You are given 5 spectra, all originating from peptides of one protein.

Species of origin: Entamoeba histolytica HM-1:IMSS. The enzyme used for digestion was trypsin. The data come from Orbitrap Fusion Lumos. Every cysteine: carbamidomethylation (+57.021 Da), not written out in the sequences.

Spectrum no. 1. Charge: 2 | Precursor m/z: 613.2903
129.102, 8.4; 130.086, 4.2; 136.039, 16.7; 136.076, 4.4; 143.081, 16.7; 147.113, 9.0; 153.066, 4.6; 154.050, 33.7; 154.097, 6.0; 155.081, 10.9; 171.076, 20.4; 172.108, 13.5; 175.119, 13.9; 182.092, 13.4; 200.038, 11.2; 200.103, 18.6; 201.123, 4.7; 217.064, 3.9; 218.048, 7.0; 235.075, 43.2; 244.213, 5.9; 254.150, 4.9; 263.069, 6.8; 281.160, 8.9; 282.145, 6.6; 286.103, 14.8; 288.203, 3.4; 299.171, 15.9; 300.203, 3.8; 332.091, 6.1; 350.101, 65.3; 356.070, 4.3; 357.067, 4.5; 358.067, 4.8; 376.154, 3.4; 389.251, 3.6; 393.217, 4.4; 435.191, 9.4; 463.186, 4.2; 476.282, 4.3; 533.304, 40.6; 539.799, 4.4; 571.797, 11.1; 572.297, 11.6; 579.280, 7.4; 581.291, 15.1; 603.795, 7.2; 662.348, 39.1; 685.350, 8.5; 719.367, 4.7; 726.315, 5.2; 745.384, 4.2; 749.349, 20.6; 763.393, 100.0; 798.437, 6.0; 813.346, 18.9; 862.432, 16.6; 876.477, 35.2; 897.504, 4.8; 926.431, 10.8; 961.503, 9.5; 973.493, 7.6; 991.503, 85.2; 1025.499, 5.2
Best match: SM[+15.9949]DLTEGSTLR (99%)
Peaks accounted for:
- 175.119: y1
- 288.203: y2
- 389.251: y3
- 476.282: y4
- 533.304: y5
- 662.348: y6
- 763.393: y7
- 876.477: y8
- 991.503: y9
- 235.075: b2
- 350.101: b3
- 463.186: b4
- 745.384: y7-H2O
- 973.493: y9-H2O
- 171.076: b2-CH4SO
- 217.064: b2-H2O
- 286.103: b3-CH4SO
- 332.091: b3-H2O
- 435.191: a4
- 581.291: precursor-CH4SO²⁺
- 263.069: M[+15.9949]D internal
- 376.154: M[+15.9949]DL internal
Apparently also in the isolation window: QAVLSM[+15.9949]ADM[+15.9949]VK (2+, m/z 612.80): y1 147.113, b2 200.103, b3 299.171, y3 393.217, y5 579.280, y6 726.315, y7 813.346, y8 926.431, y9 1025.499

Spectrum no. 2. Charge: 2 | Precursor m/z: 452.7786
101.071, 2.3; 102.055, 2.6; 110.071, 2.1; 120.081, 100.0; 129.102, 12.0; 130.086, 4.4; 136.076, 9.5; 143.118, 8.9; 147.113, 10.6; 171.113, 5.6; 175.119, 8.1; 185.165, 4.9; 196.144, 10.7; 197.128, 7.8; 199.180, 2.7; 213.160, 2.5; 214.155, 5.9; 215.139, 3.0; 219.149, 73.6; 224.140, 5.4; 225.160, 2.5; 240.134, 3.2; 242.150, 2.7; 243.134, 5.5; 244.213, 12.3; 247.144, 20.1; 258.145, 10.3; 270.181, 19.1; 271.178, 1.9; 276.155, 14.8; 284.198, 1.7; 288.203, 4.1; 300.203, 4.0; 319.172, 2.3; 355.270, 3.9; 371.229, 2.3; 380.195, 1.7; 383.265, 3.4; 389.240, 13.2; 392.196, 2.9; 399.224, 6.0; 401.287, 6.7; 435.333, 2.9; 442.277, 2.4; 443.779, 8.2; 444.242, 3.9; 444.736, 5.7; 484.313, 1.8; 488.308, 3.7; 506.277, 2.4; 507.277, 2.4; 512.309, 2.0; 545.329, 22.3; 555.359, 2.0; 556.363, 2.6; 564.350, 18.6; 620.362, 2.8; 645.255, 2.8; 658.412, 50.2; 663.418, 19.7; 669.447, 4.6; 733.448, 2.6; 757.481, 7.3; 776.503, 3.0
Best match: FVIGVIEK (99%)
Peaks accounted for:
- 147.113: y1
- 276.155: y2
- 389.240: y3
- 488.308: y4
- 545.329: y5
- 658.412: y6
- 757.481: y7
- 247.144: b2
- 129.102: y1-H2O
- 130.086: y1-NH3
- 258.145: y2-H2O
- 371.229: y3-H2O
- 219.149: a2
- 143.118: IG-CO internal
- 171.113: IG internal
- 185.165: VI-CO internal
- 213.160: VI internal
- 215.139: IE-CO internal
- 243.134: IE internal
- 270.181: VIG internal
- 383.265: IGVI internal
- 399.224: GVIE internal
- 102.055: imm(E)
- 120.081: imm(F)

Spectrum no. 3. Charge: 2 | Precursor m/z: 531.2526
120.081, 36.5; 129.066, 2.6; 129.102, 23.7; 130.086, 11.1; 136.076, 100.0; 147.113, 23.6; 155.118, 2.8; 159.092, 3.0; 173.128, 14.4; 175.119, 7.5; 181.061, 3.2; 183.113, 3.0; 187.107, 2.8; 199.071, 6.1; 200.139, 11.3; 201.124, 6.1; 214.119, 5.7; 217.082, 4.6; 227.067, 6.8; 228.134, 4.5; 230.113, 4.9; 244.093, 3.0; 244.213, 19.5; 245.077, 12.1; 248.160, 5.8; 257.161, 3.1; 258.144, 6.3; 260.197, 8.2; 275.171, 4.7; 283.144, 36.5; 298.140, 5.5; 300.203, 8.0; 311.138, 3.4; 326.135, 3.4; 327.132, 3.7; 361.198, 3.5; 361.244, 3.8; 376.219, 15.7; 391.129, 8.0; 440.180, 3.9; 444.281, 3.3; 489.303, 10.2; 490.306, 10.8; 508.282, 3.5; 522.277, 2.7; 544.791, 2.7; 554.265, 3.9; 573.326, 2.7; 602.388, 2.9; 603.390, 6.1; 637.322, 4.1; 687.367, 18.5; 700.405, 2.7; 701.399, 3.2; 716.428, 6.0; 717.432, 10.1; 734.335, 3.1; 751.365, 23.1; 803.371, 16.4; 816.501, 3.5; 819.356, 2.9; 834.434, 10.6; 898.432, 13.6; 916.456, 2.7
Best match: YFNEM[+15.9949]ITK (99%)
Peaks accounted for:
- 147.113: y1
- 248.160: y2
- 361.244: y3
- 508.282: y4
- 637.322: y5
- 751.365: y6
- 898.432: y7
- 311.138: b2
- 129.102: y1-H2O
- 130.086: y1-NH3
- 444.281: y4-CH4SO
- 573.326: y5-CH4SO
- 687.367: y6-CH4SO
- 734.335: y6-NH3
- 834.434: y7-CH4SO
- 283.144: a2
- 244.093: NE internal
- 391.129: NEM[+15.9949] internal
- 120.081: imm(F)
- 136.076: imm(Y)
Apparently also in the isolation window: EDVNIITQK (2+, m/z 530.29): b2 245.077, y2 275.171, y3 376.219, y4 489.303, y5 602.388, y6 716.428

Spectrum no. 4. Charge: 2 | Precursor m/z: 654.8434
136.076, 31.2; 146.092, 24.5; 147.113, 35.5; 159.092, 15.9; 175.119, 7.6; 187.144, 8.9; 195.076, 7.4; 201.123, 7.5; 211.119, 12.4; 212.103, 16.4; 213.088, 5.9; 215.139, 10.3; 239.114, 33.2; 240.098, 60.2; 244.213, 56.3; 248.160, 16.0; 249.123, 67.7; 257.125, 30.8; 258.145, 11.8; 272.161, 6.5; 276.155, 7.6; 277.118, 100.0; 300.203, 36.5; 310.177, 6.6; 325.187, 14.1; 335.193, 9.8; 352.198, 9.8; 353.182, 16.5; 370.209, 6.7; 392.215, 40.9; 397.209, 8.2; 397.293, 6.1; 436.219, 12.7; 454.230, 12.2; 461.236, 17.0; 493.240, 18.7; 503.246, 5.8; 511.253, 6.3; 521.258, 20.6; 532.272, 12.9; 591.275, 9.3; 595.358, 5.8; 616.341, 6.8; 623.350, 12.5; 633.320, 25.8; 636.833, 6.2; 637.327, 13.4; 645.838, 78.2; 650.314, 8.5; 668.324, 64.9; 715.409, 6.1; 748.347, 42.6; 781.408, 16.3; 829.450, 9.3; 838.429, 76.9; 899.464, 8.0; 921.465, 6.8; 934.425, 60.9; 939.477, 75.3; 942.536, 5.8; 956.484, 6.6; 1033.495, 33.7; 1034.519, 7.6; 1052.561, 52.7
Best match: QQLTGIFEGSTK (99%)
Peaks accounted for:
- 147.113: y1
- 248.160: y2
- 335.193: y3
- 392.215: y4
- 521.258: y5
- 668.324: y6
- 781.408: y7
- 838.429: y8
- 939.477: y9
- 1052.561: y10
- 257.125: b2
- 370.209: b3
- 503.246: y5-H2O
- 650.314: y6-H2O
- 921.465: y9-H2O
- 461.236: y9-H2O²⁺
- 239.114: b2-H2O
- 240.098: b2-NH3
- 352.198: b3-H2O
- 353.182: b3-NH3
- 454.230: b4-NH3
- 511.253: b5-NH3
- 623.350: b6-H2O
- 899.464: b8-H2O
- 956.484: b9-H2O
- 645.838: precursor-H2O²⁺
- 187.144: LT-CO internal
- 215.139: LT internal
- 272.161: LTG internal
Apparently also in the isolation window: FEVWDTAGQEK (2+, m/z 655.31): y2 276.155, b2 277.118, y5 532.272, y6 633.320, y7 748.347, y8 934.425, y9 1033.495

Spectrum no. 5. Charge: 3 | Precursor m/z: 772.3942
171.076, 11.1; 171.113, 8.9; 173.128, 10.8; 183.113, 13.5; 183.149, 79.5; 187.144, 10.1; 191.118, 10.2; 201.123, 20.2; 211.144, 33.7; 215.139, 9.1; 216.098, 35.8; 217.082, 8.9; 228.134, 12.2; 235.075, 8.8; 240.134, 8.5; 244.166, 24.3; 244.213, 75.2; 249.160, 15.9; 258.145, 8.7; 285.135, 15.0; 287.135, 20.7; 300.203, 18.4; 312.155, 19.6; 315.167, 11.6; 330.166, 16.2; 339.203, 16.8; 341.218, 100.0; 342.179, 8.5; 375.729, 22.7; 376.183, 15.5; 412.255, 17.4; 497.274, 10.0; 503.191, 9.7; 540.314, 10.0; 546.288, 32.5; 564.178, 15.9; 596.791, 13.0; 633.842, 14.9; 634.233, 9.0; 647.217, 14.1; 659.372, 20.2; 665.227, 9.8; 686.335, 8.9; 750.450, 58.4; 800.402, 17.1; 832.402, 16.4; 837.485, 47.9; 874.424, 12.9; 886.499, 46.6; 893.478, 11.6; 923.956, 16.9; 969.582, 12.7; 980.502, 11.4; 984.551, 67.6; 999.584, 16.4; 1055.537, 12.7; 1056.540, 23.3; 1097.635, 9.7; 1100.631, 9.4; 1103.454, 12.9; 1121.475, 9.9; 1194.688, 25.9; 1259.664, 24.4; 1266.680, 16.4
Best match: LSELDQNSM[+15.9949]SPIFSPIQAPPK (99%)
Peaks accounted for:
- 244.166: y2
- 341.218: y3
- 171.113: y3²⁺
- 412.255: y4
- 540.314: y5
- 750.450: y7
- 375.729: y7²⁺
- 837.485: y8
- 984.551: y9
- 1097.635: y10
- 1194.688: y11
- 201.123: b2
- 330.166: b3
- 686.335: b6
- 1121.475: b10
- 183.113: b2-H2O
- 312.155: b3-H2O
- 173.128: a2
- 339.203: PIQ internal

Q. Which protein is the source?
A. V-type proton ATPase subunit a (EHI_074020, C4M2Z1).

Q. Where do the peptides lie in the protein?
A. YFNEMITK (67-74), FVIGVIEK (158-165), SMDLTEGSTLR (187-197), QQLTGIFEGSTK (246-257), LSELDQNSMSPIFSPIQAPPK (316-336).

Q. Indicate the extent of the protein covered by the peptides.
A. 60/803 residues (7%).